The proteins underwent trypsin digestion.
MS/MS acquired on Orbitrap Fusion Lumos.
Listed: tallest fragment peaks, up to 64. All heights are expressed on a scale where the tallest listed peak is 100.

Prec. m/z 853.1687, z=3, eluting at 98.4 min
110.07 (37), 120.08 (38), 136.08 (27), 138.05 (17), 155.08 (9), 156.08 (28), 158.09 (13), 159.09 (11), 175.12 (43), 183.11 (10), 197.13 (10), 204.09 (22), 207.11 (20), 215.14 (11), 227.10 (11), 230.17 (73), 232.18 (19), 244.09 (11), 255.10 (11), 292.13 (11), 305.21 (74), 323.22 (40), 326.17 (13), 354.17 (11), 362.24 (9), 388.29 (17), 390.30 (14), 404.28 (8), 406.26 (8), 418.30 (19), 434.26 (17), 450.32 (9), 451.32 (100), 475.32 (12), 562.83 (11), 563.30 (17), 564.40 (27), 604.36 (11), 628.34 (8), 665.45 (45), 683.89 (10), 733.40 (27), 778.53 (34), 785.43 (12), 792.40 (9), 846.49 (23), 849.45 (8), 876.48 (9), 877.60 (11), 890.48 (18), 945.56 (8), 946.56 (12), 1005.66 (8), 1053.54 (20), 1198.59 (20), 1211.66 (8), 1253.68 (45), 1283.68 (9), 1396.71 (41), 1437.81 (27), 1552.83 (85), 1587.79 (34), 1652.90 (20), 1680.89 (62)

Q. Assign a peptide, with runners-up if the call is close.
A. [+304.2071]-EEK[+304.2071]EELADQVLTLK[+304.2071]
P(correct): 99%

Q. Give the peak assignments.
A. whole tag (305.21) | a1 (406.26) | b1 (434.26) | y1 (451.32) | b4(2+) (562.83) | b2 (563.30) | y2 (564.40) | y3 (665.45) | b6(2+) (683.89) | y4 (778.53) | y5 (877.60) | b10(2+) (890.48) | y6 (1005.66) | b5 (1253.68) | b7 (1437.81) | b8 (1552.83) | a9 (1652.90) | b9 (1680.89)

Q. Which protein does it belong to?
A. E3 ubiquitin-protein ligase BRE1A (Rnf20, Q5DTM8), residues 777 to 790.

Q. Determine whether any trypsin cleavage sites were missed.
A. 1 found, after K3.